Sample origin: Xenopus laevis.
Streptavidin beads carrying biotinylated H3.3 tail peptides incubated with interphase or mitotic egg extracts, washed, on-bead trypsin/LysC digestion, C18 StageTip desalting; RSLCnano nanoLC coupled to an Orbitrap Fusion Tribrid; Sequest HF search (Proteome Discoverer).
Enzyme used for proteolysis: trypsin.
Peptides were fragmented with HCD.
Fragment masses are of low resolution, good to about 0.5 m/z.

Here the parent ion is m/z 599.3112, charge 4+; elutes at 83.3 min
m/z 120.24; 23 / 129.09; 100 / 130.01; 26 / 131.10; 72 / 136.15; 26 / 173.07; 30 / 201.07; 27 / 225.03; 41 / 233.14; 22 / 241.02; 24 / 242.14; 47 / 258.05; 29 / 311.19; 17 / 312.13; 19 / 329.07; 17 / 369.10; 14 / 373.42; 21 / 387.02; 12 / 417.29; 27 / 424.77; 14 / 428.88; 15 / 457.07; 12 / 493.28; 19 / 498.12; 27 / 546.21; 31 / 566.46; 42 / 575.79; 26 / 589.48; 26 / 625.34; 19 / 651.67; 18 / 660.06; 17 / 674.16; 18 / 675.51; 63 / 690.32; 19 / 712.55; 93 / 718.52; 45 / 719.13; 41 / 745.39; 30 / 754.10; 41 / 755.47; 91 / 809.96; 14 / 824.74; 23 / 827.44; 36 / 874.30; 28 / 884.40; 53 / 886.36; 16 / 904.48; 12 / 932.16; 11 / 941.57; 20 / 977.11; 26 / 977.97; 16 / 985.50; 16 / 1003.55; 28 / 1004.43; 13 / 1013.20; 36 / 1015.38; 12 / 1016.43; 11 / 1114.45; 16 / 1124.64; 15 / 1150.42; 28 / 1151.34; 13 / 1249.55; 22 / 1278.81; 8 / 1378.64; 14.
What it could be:
  LQEAADLFKEVFEEAKEAQAK (confidence 99%)
Modified residues: none
Molecular formula: C107H168N26O36
Bond coverage: 17 of 20
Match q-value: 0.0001
Measured neutral mass: 2393.216 Da
Stretches of unproven order: L1-Q2, A18-A20
Peak labels: immonium F (120.24); y1-H2O (129.09); y2-NH3 (201.07); b2-NH3 (225.03); b2 (242.14); y7^2+ (373.42); y4 (417.29); y5 (546.21); y10^2+ (575.79); y11^2+ (625.34); y6 (674.16); y18^3+ (675.51); y12^2+ (690.32); y19^3+ (718.52); y7 (745.39); y13^2+ (754.10); y14^2+ (827.44); y8 (874.30); y15^2+ (884.40); y16^2+ (941.57); y17^2+ (977.11); y9-H2O (985.50); y9 (1003.55); y9 isotope (1004.43); b20^2+ (1124.64); y10 (1150.42); y10 isotope (1151.34); y11 (1249.55); y12 (1378.64)